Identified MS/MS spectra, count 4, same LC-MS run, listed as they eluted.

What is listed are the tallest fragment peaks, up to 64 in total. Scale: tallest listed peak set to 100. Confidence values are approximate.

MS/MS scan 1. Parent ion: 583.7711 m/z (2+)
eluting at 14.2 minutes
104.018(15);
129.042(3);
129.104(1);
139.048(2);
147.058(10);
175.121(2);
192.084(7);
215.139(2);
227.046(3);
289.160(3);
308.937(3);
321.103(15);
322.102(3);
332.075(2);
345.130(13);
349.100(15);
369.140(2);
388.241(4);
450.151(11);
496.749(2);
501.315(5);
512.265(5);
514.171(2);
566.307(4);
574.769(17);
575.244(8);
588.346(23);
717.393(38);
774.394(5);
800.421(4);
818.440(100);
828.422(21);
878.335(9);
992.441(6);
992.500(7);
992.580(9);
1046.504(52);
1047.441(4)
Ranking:
#1 C[+71.0371]C[+71.0371]TESLVNR	fairly high, 90%
Assigned peaks: 147.058: a1 | 175.121: y1 | 289.160: y2 | 321.103: a2 | 349.100: b2 | 450.151: b3 | 496.749: y8 2+ | 501.315: y4 | 574.769: precursor-H2O 2+ | 575.244: precursor-NH3 2+ | 588.346: y5 | 717.393: y6 | 800.421: y7-H2O | 818.440: y7 | 992.500: y8

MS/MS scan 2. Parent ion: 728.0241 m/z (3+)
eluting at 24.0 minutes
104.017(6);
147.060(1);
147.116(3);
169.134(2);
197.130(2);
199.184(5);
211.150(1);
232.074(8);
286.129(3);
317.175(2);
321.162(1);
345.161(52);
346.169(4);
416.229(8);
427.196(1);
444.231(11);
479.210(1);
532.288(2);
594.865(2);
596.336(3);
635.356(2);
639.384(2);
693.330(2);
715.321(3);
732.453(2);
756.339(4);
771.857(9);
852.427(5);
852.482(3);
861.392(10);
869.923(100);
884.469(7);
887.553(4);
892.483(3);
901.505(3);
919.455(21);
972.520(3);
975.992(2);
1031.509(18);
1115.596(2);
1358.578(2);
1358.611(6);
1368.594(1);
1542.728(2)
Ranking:
#1 C[+71.0371]GLVPVLAENYKTEGESC[+71.0371]K	fairly high, 90%
Assigned peaks: 147.060: a1 | 169.134: int VP-CO | 197.130: int VP | 232.074: b2 | 321.162: y2 | 345.161: b3 | 444.231: b4 | 715.321: y12 2+ | 771.857: y13 2+ | 861.392: y15-NH3 2+ | 869.923: y15 2+ | 919.455: y16 2+ | 975.992: y17 2+ | 1358.578: y11 | 1542.728: y13

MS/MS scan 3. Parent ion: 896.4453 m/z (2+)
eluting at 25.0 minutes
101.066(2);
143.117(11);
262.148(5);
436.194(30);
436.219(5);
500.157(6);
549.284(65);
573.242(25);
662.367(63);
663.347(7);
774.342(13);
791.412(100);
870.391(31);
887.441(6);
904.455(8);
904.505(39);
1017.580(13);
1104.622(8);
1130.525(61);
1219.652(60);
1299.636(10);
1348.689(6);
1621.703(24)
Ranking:
#1 GLGTDEDSLIEIIC[+71.0371]SR	fairly high, 90%
Assigned peaks: 143.117: a2 | 262.148: y2 | 436.194: y3 | 549.284: y4 | 573.242: b6 | 662.367: y5 | 791.412: y6 | 870.391: b9-H2O | 887.441: precursor-H2O 2+ | 904.505: y7 | 1017.580: y8 | 1104.622: y9 | 1130.525: b11 | 1219.652: y10 | 1348.689: y11

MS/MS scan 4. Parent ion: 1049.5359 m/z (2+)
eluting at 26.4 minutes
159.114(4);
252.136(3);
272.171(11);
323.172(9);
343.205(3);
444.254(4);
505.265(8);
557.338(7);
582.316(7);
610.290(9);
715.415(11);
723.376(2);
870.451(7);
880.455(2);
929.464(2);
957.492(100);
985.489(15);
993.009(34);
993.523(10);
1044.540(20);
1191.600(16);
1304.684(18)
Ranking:
#1 [+42.0106]-AAPGPALC[+71.0371]LFDVDGTLTAPR	fairly high, 90%
Assigned peaks: 252.136: int PGP | 272.171: y2 | 323.172: int APGP | 343.205: y3 | 444.254: y4 | 557.338: y5 | 715.415: y7 | 880.455: y16 2+ | 957.492: y18 2+ | 993.009: y19 2+ | 1044.540: y10 | 1191.600: y11 | 1304.684: y12

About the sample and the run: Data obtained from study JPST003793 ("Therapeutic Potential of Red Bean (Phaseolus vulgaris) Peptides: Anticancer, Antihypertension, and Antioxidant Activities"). Sample source (organism): Homo sapiens. Sample details: material: cells; treatment: RB-8 peptide (LIIPATSTKFL); dose: 490.625 µg/mL; time: 24 h; medium: DMEM with 10% fetal bovine serum; method: nanoLC-Q-TOF shotgun proteomics. The digesting enzyme was trypsin.